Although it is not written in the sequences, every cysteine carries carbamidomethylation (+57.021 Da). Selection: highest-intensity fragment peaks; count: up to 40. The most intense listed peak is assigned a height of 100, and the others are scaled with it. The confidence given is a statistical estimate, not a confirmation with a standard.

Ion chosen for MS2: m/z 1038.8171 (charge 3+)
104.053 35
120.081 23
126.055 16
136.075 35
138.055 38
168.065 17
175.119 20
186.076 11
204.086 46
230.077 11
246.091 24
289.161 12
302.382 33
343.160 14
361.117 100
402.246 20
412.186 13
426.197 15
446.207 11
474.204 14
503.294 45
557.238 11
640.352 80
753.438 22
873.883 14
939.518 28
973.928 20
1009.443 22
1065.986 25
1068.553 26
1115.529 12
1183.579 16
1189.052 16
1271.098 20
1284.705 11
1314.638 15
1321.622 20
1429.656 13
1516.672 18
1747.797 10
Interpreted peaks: {"175.12": "y1", "289.16": "y2", "402.25": "y3", "503.29": "y4", "640.35": "y5", "753.44": "y6", "939.52": "y7", "1068.55": "y8", "1183.58": "y9", "1314.64": "y10", "1429.66": "y11", "1516.67": "y12", "873.88": "y14²⁺", "973.93": "y16²⁺", "1009.44": "y17²⁺", "1065.99": "y18²⁺", "1115.53": "y19²⁺", "1189.05": "y20²⁺", "246.09": "b2", "361.12": "b3", "474.20": "b4", "557.24": "b5-H2O", "446.21": "a4", "230.08": "ND internal", "343.16": "NDL internal", "412.19": "TYF internal", "104.05": "immonium M", "120.08": "immonium F", "136.08": "immonium Y"}
Call: MNDLTYFVLAAETESDMDEWIHTLNR
P(correct): 0.90
Alternative assignments: -
Theoretical neutral mass: 3113.4110 Da
Error: +5.9 ppm
Observed mass: 3113.429 Da

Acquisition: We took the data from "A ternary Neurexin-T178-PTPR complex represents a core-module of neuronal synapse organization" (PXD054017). The study's record names Mus musculus and Rattus norvegicus. The protease here was trypsin. Fragmentation = HCD.